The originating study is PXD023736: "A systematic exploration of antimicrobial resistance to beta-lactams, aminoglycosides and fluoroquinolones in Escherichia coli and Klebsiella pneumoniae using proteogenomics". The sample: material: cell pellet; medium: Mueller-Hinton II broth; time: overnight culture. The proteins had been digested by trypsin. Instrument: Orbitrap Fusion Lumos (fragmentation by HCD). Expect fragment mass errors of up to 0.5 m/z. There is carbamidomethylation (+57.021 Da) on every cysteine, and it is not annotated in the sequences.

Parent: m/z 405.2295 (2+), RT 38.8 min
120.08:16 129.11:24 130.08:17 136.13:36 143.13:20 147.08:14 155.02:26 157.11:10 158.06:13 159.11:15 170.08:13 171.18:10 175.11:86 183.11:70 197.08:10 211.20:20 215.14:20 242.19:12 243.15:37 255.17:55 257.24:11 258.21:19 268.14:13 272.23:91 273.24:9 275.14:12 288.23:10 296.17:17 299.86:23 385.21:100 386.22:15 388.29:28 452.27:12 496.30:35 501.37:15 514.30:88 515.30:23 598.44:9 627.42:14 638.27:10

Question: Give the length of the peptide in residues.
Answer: Residue count: 7.

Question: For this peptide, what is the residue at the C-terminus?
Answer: Arginine, R.

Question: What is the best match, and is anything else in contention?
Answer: (-17.03)-QALELPR - 99%

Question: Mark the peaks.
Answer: 155.02 -> a2, 157.11 -> y1-H2O, 158.06 -> y1-NH3, 175.11 -> y1, 183.11 -> b2, 255.17 -> y2-NH3, 268.14 -> a3, 272.23 -> y2, 296.17 -> b3, 385.21 -> y3, 386.22 -> y3 iso1, 514.30 -> y4, 515.30 -> y4 iso1, 627.42 -> y5

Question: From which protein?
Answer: Trigger factor (tig, P0A851), residues 328 to 334.

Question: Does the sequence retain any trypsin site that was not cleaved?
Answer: It has none.